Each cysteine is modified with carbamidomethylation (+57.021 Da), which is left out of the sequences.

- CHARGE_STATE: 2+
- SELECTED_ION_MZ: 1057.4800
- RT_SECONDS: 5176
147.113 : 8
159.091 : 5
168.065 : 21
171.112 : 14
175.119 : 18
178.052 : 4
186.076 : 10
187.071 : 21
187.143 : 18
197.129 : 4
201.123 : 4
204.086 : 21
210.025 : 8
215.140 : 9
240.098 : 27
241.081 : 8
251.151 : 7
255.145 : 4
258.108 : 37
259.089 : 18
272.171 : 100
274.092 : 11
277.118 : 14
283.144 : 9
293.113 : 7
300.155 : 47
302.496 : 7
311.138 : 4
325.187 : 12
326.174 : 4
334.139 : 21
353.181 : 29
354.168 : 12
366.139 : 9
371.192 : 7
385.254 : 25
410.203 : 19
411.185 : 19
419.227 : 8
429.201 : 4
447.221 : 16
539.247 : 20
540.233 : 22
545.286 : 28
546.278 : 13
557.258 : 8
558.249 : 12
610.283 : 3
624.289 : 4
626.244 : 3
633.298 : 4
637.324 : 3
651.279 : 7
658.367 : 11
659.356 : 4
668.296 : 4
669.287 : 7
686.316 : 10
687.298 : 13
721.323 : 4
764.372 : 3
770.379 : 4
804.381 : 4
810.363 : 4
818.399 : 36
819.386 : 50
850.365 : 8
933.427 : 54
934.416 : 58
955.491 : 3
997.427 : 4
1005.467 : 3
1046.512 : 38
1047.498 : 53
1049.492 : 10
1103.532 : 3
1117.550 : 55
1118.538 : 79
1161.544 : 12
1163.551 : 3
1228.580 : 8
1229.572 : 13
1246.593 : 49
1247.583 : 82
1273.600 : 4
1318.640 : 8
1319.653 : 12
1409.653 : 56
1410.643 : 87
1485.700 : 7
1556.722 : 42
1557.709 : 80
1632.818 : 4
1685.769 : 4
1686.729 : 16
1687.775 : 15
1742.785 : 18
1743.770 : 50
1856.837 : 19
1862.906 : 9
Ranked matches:
* EQLGEFYEALDCLCIPR with an M+1 precursor - 30%
* something else - 70%
Precursor neutral mass: 2112.945 Da (M+1 peak)
Annotated peaks: 171.11 = internal LG, 175.12 = y1, 187.07 = internal GE, 240.10 = b2-18, 241.08 = b2-17, 255.15 = y2-17, 258.11 = b2, 272.17 = y2, 277.12 = internal EF, 283.14 = internal FY-28, 293.11 = internal YE, 300.16 = internal LGE, 311.14 = internal FY, 334.14 = internal GEF, 353.18 = b3-18, 354.17 = b3-17, 371.19 = b3, 385.25 = y3, 410.20 = b4-18, 411.19 = b4-17, 447.22 = internal LGEF, 539.25 = b5-18, 540.23 = b5-17, 545.29 = y4, 557.26 = b5, 658.37 = y5, 686.32 = b6-18, 687.30 = b6-17, 818.40 = y6, 850.37 = b7-17, 933.43 = y7, 1046.51 = y8, 1117.55 = y9, 1228.58 = y10-18, 1229.57 = y10-17, 1246.59 = y10, 1409.65 = y11, 1556.72 = y12, 1685.77 = y13, 1742.79 = y14

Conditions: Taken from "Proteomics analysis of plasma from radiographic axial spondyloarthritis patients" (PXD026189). Species: Homo sapiens. Experimental condition: material: depleted plasma; treatment: adalimumab; clinical group: axial spondyloarthritis, non-responder. Protease for the digest: trypsin. The mass spectrometer used for acquisition was Q Exactive HF.